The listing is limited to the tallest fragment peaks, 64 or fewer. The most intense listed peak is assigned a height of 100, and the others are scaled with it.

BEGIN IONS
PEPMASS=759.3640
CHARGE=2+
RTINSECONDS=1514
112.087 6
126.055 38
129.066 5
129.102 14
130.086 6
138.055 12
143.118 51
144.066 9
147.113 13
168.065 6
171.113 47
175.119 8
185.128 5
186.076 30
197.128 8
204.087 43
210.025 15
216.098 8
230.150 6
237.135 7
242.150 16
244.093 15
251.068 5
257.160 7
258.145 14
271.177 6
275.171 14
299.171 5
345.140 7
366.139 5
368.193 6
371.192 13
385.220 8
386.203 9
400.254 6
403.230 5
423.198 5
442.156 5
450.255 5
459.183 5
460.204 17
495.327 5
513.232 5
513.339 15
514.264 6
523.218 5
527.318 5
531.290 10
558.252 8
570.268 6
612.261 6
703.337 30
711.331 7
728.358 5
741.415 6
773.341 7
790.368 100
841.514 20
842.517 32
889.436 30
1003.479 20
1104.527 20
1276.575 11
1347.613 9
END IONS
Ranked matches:
* GIAGDTNVSGDQQQK (prob. 99%)
Mods: none; Precursor error: +1.1 ppm; Bonds covered: 12 of 14; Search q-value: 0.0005; Cleavage: one end was not made by the enzyme; Residues the ladder does not order: G1-I2, G10-D11
Assignments:
internal AG	129.07
y1-H2O	129.10
y1-NH3	130.09
a2	143.12
y1	147.11
b2	171.11
internal IA	185.13
internal TN	216.10
b3	242.15
internal DQ	244.09
y2-H2O	257.16
y2-NH3	258.15
a4	271.18
y2	275.17
b4	299.17
internal AGDT	345.14
y3-H2O	385.22
y3-NH3	386.20
y3	403.23
y4-NH3	514.26
y4	531.29
b7-NH3	612.26
y6	703.34
b8-NH3	711.33
b8	728.36
y7-NH3	773.34
y7	790.37
y8	889.44
y9	1003.48
y10	1104.53
y12	1276.58
y13	1347.61

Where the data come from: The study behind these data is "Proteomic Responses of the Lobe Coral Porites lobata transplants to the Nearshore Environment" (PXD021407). The sample originates from Porites lobata. Sample conditions: material: coral fragment; extract: host S9 post-mitochondrial protein fraction, tryptic digest. Digestion: trypsin. Run on Q Exactive, fragmented with HCD.